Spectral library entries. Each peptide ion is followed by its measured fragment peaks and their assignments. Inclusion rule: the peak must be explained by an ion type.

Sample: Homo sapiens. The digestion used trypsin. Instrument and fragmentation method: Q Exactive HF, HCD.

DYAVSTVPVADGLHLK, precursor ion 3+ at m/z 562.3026
110.072   8 <immonium H> | 129.102   63 <y1-H2O> | 136.076   27 <immonium Y> | 147.112   6 <y1> | 251.102   100 <a2> |
279.097   40 <b2> | 350.134   23 <b3> | 397.255   10 <y3> | 475.277   26 <y9++> | 567.362   9 <y5> |
682.387   7 <y6> | 753.421   24 <y7> | 852.498   8 <y8> | 949.546   64 <y9> | 1100.520   6 <b11-H2O>
Match confidence: very high

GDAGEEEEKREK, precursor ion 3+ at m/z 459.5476
129.102   78 <y1-H2O> | 130.086   28 <y1-NH3> | 145.061   7 <a2> | 147.113   48 <y1> | 173.056   8 <b2> |
244.092   8 <b3> | 258.145   100 <y2-H2O> | 276.155   6 <y2> | 474.247   4 <y7++> | 529.762   4 <y8-H2O++> |
538.762   9 <y8++> | 567.275   22 <y9++> | 602.794   18 <y10++>
Match confidence: very high

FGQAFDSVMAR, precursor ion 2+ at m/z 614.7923
101.071   38 <immonium Q> | 120.081   100 <immonium F> | 175.119   31 <y1> | 205.097   12 <b2> | 333.155   23 <b3> |
377.196   9 <y3> | 404.192   10 <b4> | 503.741   10 <y9-H2O++> | 563.296   26 <y5> | 678.324   28 <y6> |
825.391   45 <y7> | 896.430   45 <y8> | 1081.507   13 <y10>
Match confidence: very high

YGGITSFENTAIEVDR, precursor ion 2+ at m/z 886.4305
120.081   19 <immonium F> | 136.076   27 <immonium Y> | 143.118   29 <internal GI-CO> | 171.112   8 <internal GI> | 175.119   47 <y1> |
215.138   8 <internal IT> | 221.092   22 <b2> | 228.134   7 <internal GGI> | 278.113   100 <b3> | 290.145   11 <y2> |
329.182   10 <internal GGIT> | 363.203   70 <a4> | 389.214   18 <y3> | 391.200   12 <b4> | 464.249   8 <a5> |
474.234   8 <b5-H2O> | 492.246   7 <b5> | 518.258   36 <y4> | 631.341   15 <y5> | 702.379   24 <y6> |
803.427   17 <y7> | 917.471   37 <y8> | 1029.484   11 <y9-NH3> | 1046.514   56 <y9> | 1141.520   8 <b11> |
1193.581   44 <y10> | 1262.603   6 <y11-H2O> | 1280.614   61 <y11> | 1364.649   6 <y12-NH3> | 1381.659   67 <y12>
Match confidence: very high